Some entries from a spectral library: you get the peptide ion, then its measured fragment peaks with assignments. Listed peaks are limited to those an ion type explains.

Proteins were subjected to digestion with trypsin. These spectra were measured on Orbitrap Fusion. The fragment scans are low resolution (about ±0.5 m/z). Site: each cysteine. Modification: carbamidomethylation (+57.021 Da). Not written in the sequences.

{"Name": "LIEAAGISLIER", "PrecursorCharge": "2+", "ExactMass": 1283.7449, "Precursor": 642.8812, "masses": [175.11,199.23,227.21,304.21,356.22,357.27,385.23,417.28,427.28,470.28,530.31,555.34,617.36,618.34,730.42,731.43,787.47,788.45,858.47,859.45,929.50,930.50,1040.55,1058.54,1059.54], "heights": [106,846,400,49,162,55,116,73,100,46,82,51,403,117,148,67,748,307,528,202,461,222,88,999,484], "ann": ["y1","a2","b2","y2","b3","b3+i","y7-H2O²⁺","y3","b4","a5","y4","b6","y5","y5+i","y6","y6+i","y7","y7+i","y8","y8+i","y9","y9+i","y10-H2O","y10","y10+i"]}
Certainty: firm